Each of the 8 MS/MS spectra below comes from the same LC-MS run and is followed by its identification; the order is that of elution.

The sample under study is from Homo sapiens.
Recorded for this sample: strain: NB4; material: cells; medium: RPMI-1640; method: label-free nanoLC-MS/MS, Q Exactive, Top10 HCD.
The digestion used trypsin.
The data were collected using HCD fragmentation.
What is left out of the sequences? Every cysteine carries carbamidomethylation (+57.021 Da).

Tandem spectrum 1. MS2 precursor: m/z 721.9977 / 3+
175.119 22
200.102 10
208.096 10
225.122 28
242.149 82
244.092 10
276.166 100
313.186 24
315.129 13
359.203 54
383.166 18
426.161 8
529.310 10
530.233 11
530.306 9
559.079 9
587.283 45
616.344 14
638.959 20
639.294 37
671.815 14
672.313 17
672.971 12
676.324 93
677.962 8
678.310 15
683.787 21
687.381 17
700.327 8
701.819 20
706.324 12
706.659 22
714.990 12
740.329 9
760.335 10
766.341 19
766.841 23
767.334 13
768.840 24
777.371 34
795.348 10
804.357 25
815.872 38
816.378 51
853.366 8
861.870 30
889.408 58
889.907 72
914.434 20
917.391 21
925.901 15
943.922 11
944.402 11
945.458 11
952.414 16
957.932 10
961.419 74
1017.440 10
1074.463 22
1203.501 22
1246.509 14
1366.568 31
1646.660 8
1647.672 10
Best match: LQAQDAGIYECHTPSTDTR picked at isotope +1
Match probability: 90%
PTMs: only the fixed ones; Molecular formula: C89H139N27O34S; Bonds covered: 14 of 18; Species: Homo sapiens
Assigned peaks: y1+ +R at 175.119 | y2+ +T at 276.166 | y6+ at 676.324 | y7+ +T at 777.371 | y8+ +H at 914.434 | y9+ +C at 1074.463 | y10+ +E at 1203.501 | y11+ +Y at 1366.568 | y11++ at 683.787 | y12++ +I at 740.329 | y13++ +G at 768.840 | y14++ +A at 804.357 | y15++ +D at 861.870 | y16++ +Q at 925.901 | y17++ +A at 961.419 | b2+ +LQ at 242.149 | b3+ +A at 313.186 | b17++ at 944.402 | y14-H2O++ at 795.348 | y16-NH3++ at 917.391 | y17-H2O++ at 952.414 | b2-NH3+ at 225.122 | QA internal at 200.102 | QD internal at 244.092 | AQD internal at 315.129

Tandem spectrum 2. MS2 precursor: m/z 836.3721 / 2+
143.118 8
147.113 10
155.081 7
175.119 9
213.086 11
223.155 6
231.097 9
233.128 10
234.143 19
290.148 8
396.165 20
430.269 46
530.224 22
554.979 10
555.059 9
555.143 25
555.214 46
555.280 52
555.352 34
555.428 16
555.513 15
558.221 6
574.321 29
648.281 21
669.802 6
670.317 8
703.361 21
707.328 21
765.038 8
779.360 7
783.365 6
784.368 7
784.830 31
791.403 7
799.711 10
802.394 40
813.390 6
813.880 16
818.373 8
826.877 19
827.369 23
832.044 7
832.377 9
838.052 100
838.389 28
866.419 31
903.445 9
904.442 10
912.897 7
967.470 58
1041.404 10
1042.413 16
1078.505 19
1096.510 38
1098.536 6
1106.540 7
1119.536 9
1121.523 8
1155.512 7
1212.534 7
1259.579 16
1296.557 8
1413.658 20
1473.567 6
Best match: EQ[+0.9840]GPYETYEGSPVSK
Match probability: 99%
PTMs: deamidation on Q2; Molecular formula: C73H106N16O29; Bonds covered: 10 of 14; Species: Homo sapiens
Assigned peaks: y1+ +K at 147.113 | y2+ +S at 234.143 | y4+ +PV at 430.269 | y6+ +GS at 574.321 | y7+ +E at 703.361 | y8+ +Y at 866.419 | y9+ +T at 967.470 | y10+ +E at 1096.510 | y11+ +Y at 1259.579 | y13+ +GP at 1413.658 | y13++ at 707.328 | y10-H2O+ at 1078.505 | y12-H2O++ at 669.802 | y12-NH3++ at 670.317 | b5-H2O+ at 558.221 | a2+ at 231.097 | precursor-H2O++ at 827.369

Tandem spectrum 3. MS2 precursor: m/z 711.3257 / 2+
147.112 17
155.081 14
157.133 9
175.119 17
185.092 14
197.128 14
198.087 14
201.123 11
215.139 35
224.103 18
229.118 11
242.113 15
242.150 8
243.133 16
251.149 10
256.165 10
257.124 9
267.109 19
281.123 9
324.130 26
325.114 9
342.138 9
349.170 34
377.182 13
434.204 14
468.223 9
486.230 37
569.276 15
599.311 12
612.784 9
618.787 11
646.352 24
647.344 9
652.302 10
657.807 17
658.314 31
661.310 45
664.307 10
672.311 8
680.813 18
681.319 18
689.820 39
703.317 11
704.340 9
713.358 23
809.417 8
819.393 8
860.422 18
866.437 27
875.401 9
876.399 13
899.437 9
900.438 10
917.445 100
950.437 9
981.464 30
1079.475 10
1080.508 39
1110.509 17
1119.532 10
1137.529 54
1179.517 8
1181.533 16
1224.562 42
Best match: [+43.0058]-GPSGYGFNLHSDK
Match probability: 99%
PTMs: carbamylation on the N-terminus; Molecular formula: C62H88N18O21; Bonds covered: 11 of 12; Species: Homo sapiens
Assigned peaks: y1+ +K at 147.112 | y3+ +SD at 349.170 | y4+ +H at 486.230 | y5+ +L at 599.311 | y6+ +N at 713.358 | y7+ +F at 860.422 | y8+ +G at 917.445 | y9+ +Y at 1080.508 | y10+ +G at 1137.529 | y11+ +S at 1224.562 | y11++ at 612.784 | y12++ +P at 661.310 | b2+ +[+43.0058]-GP at 198.087 | b4+ +SG at 342.138 | y4-H2O+ at 468.223 | y8-H2O+ at 899.437 | y12-H2O++ at 652.302 | b3-H2O+ at 267.109 | b4-H2O+ at 324.130 | a3+ at 257.124 | PS internal at 185.092 | PSG-H2O internal at 224.103 | PSG internal at 242.113 | LH internal at 251.149 | y8-H2O+ 13C at 900.438

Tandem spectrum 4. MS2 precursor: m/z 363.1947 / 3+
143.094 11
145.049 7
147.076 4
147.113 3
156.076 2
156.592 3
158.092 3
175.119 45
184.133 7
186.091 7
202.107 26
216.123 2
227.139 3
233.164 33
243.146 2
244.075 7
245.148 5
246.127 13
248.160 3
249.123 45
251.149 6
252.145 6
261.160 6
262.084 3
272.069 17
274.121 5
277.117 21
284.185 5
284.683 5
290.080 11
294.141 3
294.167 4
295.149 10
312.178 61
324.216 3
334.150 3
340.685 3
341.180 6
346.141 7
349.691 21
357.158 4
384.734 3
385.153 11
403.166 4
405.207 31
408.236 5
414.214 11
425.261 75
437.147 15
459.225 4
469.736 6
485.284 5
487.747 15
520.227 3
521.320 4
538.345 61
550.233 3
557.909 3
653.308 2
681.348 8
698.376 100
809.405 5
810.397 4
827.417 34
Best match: LFQ[+0.9840]CLLHR
Match probability: 99%
PTMs: deamidation on Q3; Molecular formula: C49H78N14O12S; Bonds covered: 7 of 7; Species: Homo sapiens
Assigned peaks: y1+ +R at 175.119 | y2+ +H at 312.178 | y2++ at 156.592 | y3+ +L at 425.261 | y4+ +L at 538.345 | y5+ +C at 698.376 | y5++ at 349.691 | y6+ +Q[+0.9840] at 827.417 | y6++ at 414.214 | y7++ +F at 487.747 | b2+ +LF at 261.160 | b4+ +Q[+0.9840]C at 550.233 | y1-NH3+ at 158.092 | y2-H2O+ at 294.167 | y2-NH3+ at 295.149 | y3-NH3+ at 408.236 | y4-NH3+ at 521.320 | y5-NH3+ at 681.348 | y5-NH3++ at 341.180 | y6-NH3+ at 810.397 | b2-H2O+ at 243.146 | a2+ at 233.164 | CL-CO internal at 246.127 | FQ[+0.9840]-CO internal at 249.123 | LH internal at 251.149 | Q[+0.9840]C-CO internal at 262.084 | CL internal at 274.121 | FQ[+0.9840] internal at 277.117 | Q[+0.9840]C internal at 290.080 | Q[+0.9840]CL internal at 403.166 | FQ[+0.9840]C internal at 437.147

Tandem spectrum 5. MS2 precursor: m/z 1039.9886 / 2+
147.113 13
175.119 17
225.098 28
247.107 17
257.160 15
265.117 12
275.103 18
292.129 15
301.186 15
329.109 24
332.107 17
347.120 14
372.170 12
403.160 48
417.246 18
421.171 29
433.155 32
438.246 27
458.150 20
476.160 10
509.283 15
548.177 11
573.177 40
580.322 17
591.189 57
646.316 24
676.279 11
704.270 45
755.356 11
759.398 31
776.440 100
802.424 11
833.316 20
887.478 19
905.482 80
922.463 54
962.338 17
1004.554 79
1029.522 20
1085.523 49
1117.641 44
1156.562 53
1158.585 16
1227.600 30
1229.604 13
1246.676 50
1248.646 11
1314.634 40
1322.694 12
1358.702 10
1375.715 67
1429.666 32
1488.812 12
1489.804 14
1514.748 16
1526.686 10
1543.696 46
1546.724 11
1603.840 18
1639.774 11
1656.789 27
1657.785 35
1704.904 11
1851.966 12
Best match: [+43.0058]-DTSEDIEELVEPVAAHGPK
Match probability: 90%
PTMs: carbamylation on the N-terminus; Molecular formula: C88H139N23O35; Bonds covered: 14 of 18; Species: Homo sapiens
Assigned peaks: y1+ +K at 147.113 | y3+ +GP at 301.186 | y4+ +H at 438.246 | y5+ +A at 509.283 | y6+ +A at 580.322 | y8+ +PV at 776.440 | y9+ +E at 905.482 | y10+ +V at 1004.554 | y11+ +L at 1117.641 | y12+ +E at 1246.676 | y13+ +E at 1375.715 | y14+ +I at 1488.812 | y15+ +D at 1603.840 | y15++ at 802.424 | b3+ +[+43.0058]-DTS at 347.120 | b4+ +E at 476.160 | b5+ +D at 591.189 | b6+ +I at 704.270 | b7+ +E at 833.316 | y9-H2O+ at 887.478 | y13-NH3+ at 1358.702 | b3-H2O+ at 329.109 | b4-H2O+ at 458.150 | b5-H2O+ at 573.177 | a6+ at 676.279 | SED internal at 332.107 | TSED internal at 433.155 | y14+ 13C at 1489.804

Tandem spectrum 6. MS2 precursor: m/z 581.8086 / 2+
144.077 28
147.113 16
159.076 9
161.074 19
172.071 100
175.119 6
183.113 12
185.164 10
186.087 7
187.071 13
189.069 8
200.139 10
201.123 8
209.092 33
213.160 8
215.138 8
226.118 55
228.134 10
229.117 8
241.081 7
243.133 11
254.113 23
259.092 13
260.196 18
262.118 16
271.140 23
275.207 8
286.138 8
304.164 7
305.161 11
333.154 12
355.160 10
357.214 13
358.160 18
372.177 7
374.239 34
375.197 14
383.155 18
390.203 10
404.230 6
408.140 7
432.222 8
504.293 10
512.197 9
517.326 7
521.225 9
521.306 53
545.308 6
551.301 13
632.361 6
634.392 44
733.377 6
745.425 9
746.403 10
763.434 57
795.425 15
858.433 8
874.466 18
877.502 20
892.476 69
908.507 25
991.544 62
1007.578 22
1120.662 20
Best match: [+43.0058]-QVEEIFNLK
Match probability: 99%
PTMs: carbamylation on the N-terminus; Molecular formula: C52H83N13O17; Bonds covered: 8 of 8; Species: Homo sapiens
Assigned peaks: y1+ +K at 147.113 | y2+ +L at 260.196 | y3+ +N at 374.239 | y4+ +F at 521.306 | y5+ +I at 634.392 | y6+ +E at 763.434 | y7+ +E at 892.476 | y8+ +V at 991.544 | b1+ +[+43.0058]-Q at 172.071 | b2+ +V at 271.140 | y3-NH3+ at 357.214 | y6-H2O+ at 745.425 | y6-NH3+ at 746.403 | y7-H2O+ at 874.466 | b2-NH3+ at 254.113 | b3-NH3+ at 383.155 | b4-NH3+ at 512.197 | a1+ at 144.077 | NL-CO internal at 200.139 | VE-CO internal at 201.123 | EI-CO internal at 215.138 | NL internal at 228.134 | VE internal at 229.117 | EE-H2O internal at 241.081 | EI internal at 243.133 | EE internal at 259.092 | FN internal at 262.118 | VEE internal at 358.160 | EEI internal at 372.177 | EIF internal at 390.203

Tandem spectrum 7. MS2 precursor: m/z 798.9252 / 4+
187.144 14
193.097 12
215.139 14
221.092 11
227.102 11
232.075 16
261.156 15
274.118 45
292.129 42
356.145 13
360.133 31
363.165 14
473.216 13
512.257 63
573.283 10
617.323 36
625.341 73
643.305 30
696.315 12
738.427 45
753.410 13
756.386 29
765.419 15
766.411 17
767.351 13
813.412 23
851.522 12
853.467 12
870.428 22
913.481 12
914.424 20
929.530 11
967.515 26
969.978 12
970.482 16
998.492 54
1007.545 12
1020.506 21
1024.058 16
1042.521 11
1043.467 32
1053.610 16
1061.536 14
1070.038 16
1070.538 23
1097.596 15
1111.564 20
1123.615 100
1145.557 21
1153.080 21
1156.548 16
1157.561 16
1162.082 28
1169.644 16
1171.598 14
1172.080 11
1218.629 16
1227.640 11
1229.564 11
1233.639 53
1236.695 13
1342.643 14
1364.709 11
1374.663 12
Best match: RLEDELGGQFLDLSLHDTVTTLILGGHNK picked at isotope +1
Match probability: 90%
PTMs: none; Molecular formula: C140H227N39O46; Bonds covered: 17 of 28; Species: Homo sapiens
Assigned peaks: y2+ +NK at 261.156 | y5+ +GGH at 512.257 | y6+ +L at 625.341 | y7+ +I at 738.427 | y8+ +L at 851.522 | y10+ +TT at 1053.610 | y14++ at 753.410 | y16++ +SL at 853.467 | y18++ +DL at 967.515 | y19++ +L at 1024.058 | y20++ +F at 1097.596 | y23++ +GGQ at 1218.629 | b5+ at 643.305 | b6+ +L at 756.386 | b7+ +G at 813.412 | b8+ +G at 870.428 | b9+ +Q at 998.492 | b10+ +F at 1145.557 | b10++ at 573.283 | b17++ at 969.978 | b18++ +T at 1020.506 | b19++ +V at 1070.038 | b22++ +TTL at 1227.640 | y12-NH3+ at 1236.695 | b19-NH3++ at 1061.536 | b20-H2O++ at 1111.564 | b21-H2O++ at 1162.082 | TL-CO internal at 187.144 | TL internal at 215.139 | b17++ 13C at 970.482 | b19++ 13C at 1070.538

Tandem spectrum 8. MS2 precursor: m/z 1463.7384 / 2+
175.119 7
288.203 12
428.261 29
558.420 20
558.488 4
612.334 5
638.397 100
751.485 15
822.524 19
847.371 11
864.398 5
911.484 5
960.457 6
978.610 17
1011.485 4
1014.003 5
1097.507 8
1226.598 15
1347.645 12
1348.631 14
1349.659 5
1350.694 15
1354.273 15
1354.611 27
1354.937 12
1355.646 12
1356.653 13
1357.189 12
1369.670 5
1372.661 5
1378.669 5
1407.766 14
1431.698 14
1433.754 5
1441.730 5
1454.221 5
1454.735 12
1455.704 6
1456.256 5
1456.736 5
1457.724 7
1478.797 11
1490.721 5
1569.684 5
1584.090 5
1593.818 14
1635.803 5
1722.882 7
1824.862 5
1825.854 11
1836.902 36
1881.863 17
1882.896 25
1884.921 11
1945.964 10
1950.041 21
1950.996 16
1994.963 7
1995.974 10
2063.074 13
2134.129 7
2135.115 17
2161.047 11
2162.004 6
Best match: MTEFGNLALIDQDAGQEDGVAIPLPGVR
Match probability: 90%
PTMs: none; Molecular formula: C127H204N34O43S; Bonds covered: 12 of 27; Species: Homo sapiens
Assigned peaks: y1+ +R at 175.119 | y4+ +PGV at 428.261 | y6+ +PL at 638.397 | y7+ +I at 751.485 | y8+ +A at 822.524 | y10+ +GV at 978.610 | y14+ at 1407.766 | y15+ +A at 1478.797 | y16+ +D at 1593.818 | y18+ +DQ at 1836.902 | y20+ +LI at 2063.074 | y21+ +A at 2134.129 | b8+ at 864.398 | b8-NH3+ at 847.371 | b9-NH3+ at 960.457 | precursor-H2O++ at 1454.735 | y21+ 13C at 2135.115